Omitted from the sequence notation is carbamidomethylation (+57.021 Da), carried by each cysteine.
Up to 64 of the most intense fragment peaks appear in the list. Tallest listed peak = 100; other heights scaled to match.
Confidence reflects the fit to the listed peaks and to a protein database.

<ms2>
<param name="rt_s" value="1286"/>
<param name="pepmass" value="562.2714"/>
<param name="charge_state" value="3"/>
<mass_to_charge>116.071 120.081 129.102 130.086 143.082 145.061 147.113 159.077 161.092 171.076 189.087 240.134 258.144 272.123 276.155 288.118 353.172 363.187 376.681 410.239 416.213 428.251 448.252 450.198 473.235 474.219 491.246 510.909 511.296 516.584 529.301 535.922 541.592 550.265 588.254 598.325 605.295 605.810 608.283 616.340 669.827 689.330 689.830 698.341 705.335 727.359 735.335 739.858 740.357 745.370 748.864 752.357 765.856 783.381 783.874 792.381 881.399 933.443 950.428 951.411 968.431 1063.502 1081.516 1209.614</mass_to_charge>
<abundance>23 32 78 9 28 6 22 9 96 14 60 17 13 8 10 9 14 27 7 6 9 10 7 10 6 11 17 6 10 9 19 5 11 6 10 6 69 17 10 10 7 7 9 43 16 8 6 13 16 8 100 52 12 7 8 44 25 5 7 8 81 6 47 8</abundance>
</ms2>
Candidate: TSTGEKLSEFNQSEK
ID confidence: confident
Molecular formula: C70H113N19O29; Order not fixed by the main ion series: F10-N11
Annotation:
m/z 120.081: Imm-F
m/z 129.102: y1-H2O
m/z 130.086: y1-NH3
m/z 147.113: y1
m/z 159.077: internal-TG
m/z 161.092: a2
m/z 171.076: b2-H2O
m/z 189.087: b2
m/z 258.144: y2-H2O
m/z 272.123: b3-H2O
m/z 276.155: y2
m/z 288.118: internal-TGE
m/z 363.187: y3
m/z 376.681: y6++
m/z 416.213: internal-TGEK
m/z 428.251: internal-GEKL
m/z 473.235: y4-H2O
m/z 474.219: y4-NH3
m/z 491.246: y4
m/z 669.827: y11++
m/z 689.330: y12-H2O++
m/z 689.830: y12-NH3++
m/z 698.341: y12++
m/z 705.335: b13++
m/z 735.335: y6-NH3
m/z 739.858: y13-H2O++
m/z 740.357: y13-NH3++
m/z 748.864: y13++
m/z 752.357: y6
m/z 783.381: y14-H2O++
m/z 783.874: y14-NH3++
m/z 792.381: y14++
m/z 881.399: y7
m/z 933.443: b9
m/z 950.428: y8-H2O
m/z 951.411: y8-NH3
m/z 968.431: y8
m/z 1063.502: b10-NH3
m/z 1081.516: y9
m/z 1209.614: y10

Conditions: Recorded for this sample: run type: standard. Fragmentation by HCD. No biological sample was used; the peptides were synthesised.